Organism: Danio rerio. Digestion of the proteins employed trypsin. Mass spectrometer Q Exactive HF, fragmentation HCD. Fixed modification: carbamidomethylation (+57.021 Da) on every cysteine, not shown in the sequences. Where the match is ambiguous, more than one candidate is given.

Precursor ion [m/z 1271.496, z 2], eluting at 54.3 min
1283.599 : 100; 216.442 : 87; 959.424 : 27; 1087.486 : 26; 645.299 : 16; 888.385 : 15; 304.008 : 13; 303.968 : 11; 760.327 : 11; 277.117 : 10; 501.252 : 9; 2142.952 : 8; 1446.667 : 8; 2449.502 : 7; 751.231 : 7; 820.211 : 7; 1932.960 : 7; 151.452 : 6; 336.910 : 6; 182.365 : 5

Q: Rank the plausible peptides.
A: FEEDDDDDDYPVQAQDGSYYR - secure

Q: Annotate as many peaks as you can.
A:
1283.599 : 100 y11; 216.442 : 87 ?; 959.424 : 27 y8; 1087.486 : 26 y9; 645.299 : 16 y5; 888.385 : 15 y7; 304.008 : 13 ?; 303.968 : 11 ?; 760.327 : 11 y6; 277.117 : 10 b2; 501.252 : 9 y3; 2142.952 : 8 ?; 1446.667 : 8 y12; 2449.502 : 7 ?; 751.231 : 7 b6; 820.211 : 7 ?; 1932.960 : 7 ?; 151.452 : 6 ?; 336.910 : 6 ?; 182.365 : 5 ?

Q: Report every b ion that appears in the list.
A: b2 and b6.

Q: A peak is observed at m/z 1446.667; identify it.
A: m/z 1446.667 is due to y12, that is, the last 12 residues (YPVQAQDGSYYR), charge 1+.